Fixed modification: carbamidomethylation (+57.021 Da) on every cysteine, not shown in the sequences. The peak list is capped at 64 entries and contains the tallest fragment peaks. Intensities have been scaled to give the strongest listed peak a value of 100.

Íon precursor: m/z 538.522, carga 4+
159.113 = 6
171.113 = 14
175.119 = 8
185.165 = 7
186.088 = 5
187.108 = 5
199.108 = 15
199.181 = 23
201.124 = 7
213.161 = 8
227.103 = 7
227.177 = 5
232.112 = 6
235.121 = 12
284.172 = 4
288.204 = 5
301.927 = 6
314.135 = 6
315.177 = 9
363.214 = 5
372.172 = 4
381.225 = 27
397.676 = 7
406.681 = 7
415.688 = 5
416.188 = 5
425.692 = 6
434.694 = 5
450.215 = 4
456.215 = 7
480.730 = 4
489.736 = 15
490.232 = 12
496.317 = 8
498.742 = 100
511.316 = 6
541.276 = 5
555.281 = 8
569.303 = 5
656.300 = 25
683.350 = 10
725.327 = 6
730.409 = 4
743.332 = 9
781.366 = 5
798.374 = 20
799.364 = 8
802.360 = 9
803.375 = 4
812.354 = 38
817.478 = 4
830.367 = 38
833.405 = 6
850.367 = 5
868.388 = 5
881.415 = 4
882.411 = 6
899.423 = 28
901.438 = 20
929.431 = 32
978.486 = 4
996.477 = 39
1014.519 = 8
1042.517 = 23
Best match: GTRPEDSSVLIPTDNSTPHK
Probability correct: 0.99
Could also be: nothing close
Mods: none
Formula: C90H147N27O34
Calculated monoisotopic mass: 2150.0604 Da
Intensity explained: 83%
Bond coverage: 14 of 19
Precursor neutral mass: 2150.059 Da
Peak identities: 284.172 is y2, 381.225 is y3, 569.303 is y5, 683.350 is y6, 798.374 is y7, 899.423 is y8, 450.215 is y8++, 996.477 is y9, 498.742 is y9++, 555.281 is y10++, 315.177 is b3, 541.276 is b5, 656.300 is b6, 743.332 is b7, 372.172 is b7++, 830.367 is b8, 415.688 is b8++, 929.431 is b9, 1042.517 is b10, 363.214 is y3-H2O, 881.415 is y8-H2O, 489.736 is y9-H2O++, 490.232 is y9-NH3++, 725.327 is b7-H2O, 812.354 is b8-H2O, 406.681 is b8-H2O++, 456.215 is b9-H2O++, 901.438 is a9, 1014.519 is a10, 159.113 is int(SV-CO), 171.113 is int(PT-CO), 185.165 is int(VL-CO), 187.108 is int(SV), 199.108 is int(PT), 199.181 is int(LI-CO), 213.161 is int(VL), 227.103 is int(PE), 227.177 is int(LI), 235.121 is int(PH), 314.135 is int(PTD), 416.188 is b8++ isotope

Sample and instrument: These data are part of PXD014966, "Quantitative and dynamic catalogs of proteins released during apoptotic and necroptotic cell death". Sample organism: Homo sapiens. Sample conditions: time: 1 h; method: label-free. Proteolytic enzyme: trypsin. Spectra were acquired by HCD fragmentation.